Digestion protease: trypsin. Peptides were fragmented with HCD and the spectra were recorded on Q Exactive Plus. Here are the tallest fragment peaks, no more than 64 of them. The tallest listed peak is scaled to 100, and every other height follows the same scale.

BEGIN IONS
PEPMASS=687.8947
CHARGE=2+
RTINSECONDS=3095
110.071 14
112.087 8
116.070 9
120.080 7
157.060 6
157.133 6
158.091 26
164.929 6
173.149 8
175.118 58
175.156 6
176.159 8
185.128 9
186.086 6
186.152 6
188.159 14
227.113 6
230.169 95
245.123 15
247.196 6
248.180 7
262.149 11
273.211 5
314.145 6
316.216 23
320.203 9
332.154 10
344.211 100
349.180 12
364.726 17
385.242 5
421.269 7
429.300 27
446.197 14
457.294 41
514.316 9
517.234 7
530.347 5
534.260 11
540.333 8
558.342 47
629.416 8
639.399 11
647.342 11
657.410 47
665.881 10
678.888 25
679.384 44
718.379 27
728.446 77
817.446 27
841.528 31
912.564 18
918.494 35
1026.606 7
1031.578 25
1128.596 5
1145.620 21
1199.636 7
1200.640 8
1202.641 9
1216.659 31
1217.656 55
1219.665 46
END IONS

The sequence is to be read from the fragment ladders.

In neutral form, the 2+ precursor at m/z 687.8947 has a mass of 1373.775 Da.

y series, read from the C-terminus, starting from water plus a proton (19.018):
y1 175.118: +156.100 = R
y2 262.149: +87.031 = S
y3 349.180: +87.031 = S
y5 534.260: +185.080 = a gap that could be A + N, or G + Q
y6 647.342: +113.082 = L/I
y7 718.379: +71.037 = A
y8 817.446: +99.067 = V
y9 918.494: +101.048 = T
y10 1031.578: +113.084 = L/I
Delta mass, final y ion to intact peptide (MH+): 343.20 = N with the terminal +229.16

b series, N-terminal end first, starting from the mass of a proton (1.007):
b1 344.211: +343.204 = N with the terminal +229.16
b2 457.294: +113.083 = L/I
b3 558.342: +101.048 = T
b4 657.410: +99.068 = V
b5 728.446: +71.036 = A
b6 841.528: +113.082 = L/I
b7 912.564: +71.036 = A
b8 1026.606: +114.042 = N
How far from the last b ion to MH+ minus water? 330.17 = unidentified residues

The peptide in the match is [+229.1629]-NLTVALANSSR, at 1373.783 Da by calculation. The mass differences alone cannot distinguish L from I.

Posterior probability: 99%
Fragment matches:
* 112.087 = imm R-NH3
* 157.133 = internal-AL-CO
* 158.091 = y1-NH3
* 175.118 = y1
* 185.128 = internal-AL
* 186.086 = internal-AN
* 230.169 = intact tag
* 245.123 = y2-NH3
* 262.149 = y2
* 316.216 = a1
* 332.154 = y3-NH3
* 344.211 = b1
* 349.180 = y3
* 385.242 = internal-LTVA
* 429.300 = a2
* 446.197 = y4-NH3
* 457.294 = b2
* 517.234 = y5-NH3
* 530.347 = a3
* 534.260 = y5
* 540.333 = b3-H2O
* 558.342 = b3
* 629.416 = a4
* 639.399 = b4-H2O
* 647.342 = y6
* 657.410 = b4
* 678.888 = prec-H2O^2
* 679.384 = prec-NH3^2
* 718.379 = y7
* 728.446 = b5
* 817.446 = y8
* 841.528 = b6
* 912.564 = b7
* 918.494 = y9
* 1026.606 = b8
* 1031.578 = y10